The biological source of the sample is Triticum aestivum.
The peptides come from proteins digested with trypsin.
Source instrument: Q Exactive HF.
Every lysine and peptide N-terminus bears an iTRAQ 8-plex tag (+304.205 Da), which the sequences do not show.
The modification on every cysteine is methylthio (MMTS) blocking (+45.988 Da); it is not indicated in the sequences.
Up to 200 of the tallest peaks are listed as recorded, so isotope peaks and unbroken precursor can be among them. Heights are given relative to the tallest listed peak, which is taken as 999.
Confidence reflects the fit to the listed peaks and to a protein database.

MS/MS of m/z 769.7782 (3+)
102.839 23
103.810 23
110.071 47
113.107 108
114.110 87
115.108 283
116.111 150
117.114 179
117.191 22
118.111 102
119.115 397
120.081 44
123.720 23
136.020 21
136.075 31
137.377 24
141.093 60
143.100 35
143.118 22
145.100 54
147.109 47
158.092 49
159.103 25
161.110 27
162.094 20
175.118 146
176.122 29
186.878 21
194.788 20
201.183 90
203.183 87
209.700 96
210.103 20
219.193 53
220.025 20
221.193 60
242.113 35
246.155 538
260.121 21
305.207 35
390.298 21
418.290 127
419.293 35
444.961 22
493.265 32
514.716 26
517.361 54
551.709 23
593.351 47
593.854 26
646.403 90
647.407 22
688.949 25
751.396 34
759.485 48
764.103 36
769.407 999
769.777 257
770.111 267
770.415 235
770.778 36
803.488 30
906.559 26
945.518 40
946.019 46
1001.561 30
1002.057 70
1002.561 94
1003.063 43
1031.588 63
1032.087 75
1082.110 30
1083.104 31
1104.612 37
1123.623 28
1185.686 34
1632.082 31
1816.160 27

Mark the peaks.
y1+ 175.12
y2+ 246.16
y8+ 1185.69
y8++ 593.35
y14++ 945.52
b1+ 418.29
b2+ 517.36
b3+ 646.40
b4+ 759.49
b5+ 906.56
b13++ 1031.59
y1-NH3+ 158.09
b7-H2O+ 1104.61
a1+ 390.30
precursor-NH3+++ 764.10
precursor+++ 769.78
imm H 110.07
reporter ion 113.11
reporter ion 114.11
reporter ion 115.11
reporter ion 116.11
reporter ion 117.11
reporter ion 118.11
reporter ion 119.12
y1+ 13C 176.12
b1+ 13C 419.29
y8++ 13C 593.85
b3+ 13C 647.41
precursor+++ 13C 770.11
y14++ 13C 946.02
b13++ 13C 1032.09

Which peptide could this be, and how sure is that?
1) LVELFSEHGKVVDAR: secure, 99%

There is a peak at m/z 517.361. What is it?
At m/z 517.361: b2+, corresponding to the first 2 residues (LV), charge 1+.

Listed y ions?
y1, y2, y8 and y14.